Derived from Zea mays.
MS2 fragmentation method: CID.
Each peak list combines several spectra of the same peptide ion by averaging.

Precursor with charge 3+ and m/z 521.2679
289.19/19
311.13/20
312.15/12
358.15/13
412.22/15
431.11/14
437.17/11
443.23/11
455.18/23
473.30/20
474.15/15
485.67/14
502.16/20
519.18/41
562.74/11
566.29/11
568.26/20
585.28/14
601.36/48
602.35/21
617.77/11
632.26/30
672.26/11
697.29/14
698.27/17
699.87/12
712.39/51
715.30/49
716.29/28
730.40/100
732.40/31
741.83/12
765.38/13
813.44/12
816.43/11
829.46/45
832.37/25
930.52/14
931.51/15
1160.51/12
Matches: {"QM[+15.9949]N[+0.9840]GALTVEQALAAK": "99%"}
PTMs: oxidation on M2 and deamidation on N3
Molecular formula: C65H112N18O24S
Calculated mass: 1560.7818 Da
Explained intensity: 67%
Backbone bonds with an ion: 8 of 14
Order not fixed by the main ion series: Q1-A5, A13-K15
Peaks accounted for: y3 = 289.19, b4-NH3 = 431.11, b5-CH4SO = 455.18, y5 = 473.30, b5-NH3 = 502.16, b5 = 519.18, b6-CH4SO = 568.26, y6 = 601.36, y6 M+1 = 602.35, b6 = 632.26, y7-H2O = 712.39, b7-H2O = 715.30, b7-NH3 = 716.29, y7 = 730.40, y8 = 829.46, b8 = 832.37, y9 = 930.52, y9 M+1 = 931.51, b11 = 1160.51